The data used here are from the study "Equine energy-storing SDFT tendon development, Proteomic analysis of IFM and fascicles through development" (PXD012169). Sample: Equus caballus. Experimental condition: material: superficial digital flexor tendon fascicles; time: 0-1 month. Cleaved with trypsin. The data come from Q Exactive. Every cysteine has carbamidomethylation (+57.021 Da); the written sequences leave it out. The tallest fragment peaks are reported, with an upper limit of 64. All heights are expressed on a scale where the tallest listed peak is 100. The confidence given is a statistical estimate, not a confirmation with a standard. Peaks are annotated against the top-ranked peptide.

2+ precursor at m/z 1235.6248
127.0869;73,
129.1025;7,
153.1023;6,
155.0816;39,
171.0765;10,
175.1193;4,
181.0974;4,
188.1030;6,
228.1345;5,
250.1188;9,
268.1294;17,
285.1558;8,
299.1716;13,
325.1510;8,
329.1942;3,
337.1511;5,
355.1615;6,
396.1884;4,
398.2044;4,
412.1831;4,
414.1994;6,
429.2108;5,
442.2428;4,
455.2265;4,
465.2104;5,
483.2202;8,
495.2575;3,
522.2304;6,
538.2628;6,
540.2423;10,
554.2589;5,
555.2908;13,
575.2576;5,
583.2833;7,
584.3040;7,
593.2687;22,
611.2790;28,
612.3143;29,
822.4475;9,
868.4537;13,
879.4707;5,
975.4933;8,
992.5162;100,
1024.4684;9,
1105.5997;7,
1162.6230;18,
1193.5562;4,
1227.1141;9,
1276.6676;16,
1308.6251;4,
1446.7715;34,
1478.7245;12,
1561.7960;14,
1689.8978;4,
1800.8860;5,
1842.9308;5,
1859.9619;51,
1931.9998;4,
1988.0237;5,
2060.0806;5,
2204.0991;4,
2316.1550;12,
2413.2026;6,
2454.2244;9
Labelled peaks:
175.1193 y1
329.1942 y3
442.2428 y4
555.2908 y5
612.3143 y6
822.4475 y8
879.4707 y9
992.5162 y10
1105.5997 y11
1162.6230 y12
1276.6676 y13
1446.7715 y15
1561.7960 y16
1689.8978 y17
1859.9619 y19
1988.0237 y21
2316.1550 y25
2413.2026 y26
155.0816 b2
268.1294 b3
325.1510 b4
412.1831 b5
483.2202 b6
540.2423 b7
611.2790 b8
1024.4684 b12
1308.6251 b15
1478.7245 b17
538.2628 y5-NH3
975.4933 y10-NH3
1842.9308 y19-NH3
250.1188 b3-H2O
465.2104 b6-H2O
522.2304 b7-H2O
593.2687 b8-H2O
127.0869 a2
455.2265 a6
583.2833 a8
1227.1141 precursor-NH3^2+
171.0765 int. P(ox)G
228.1345 int. LN
285.1558 int. GLN
299.1716 int. P(ox)GK
355.1615 int. PP(ox)GS
398.2044 int. NGLP(ox)
414.1994 int. P(ox)GKD
584.3040 int. P(ox)GKDGL
ID: GPP(ox)GSAGAP(ox)GKDGLNGLP(ox)GPIGP(ox)P(ox)GPR
How sure: medium, 70%
Observed mass: 2469.235 Da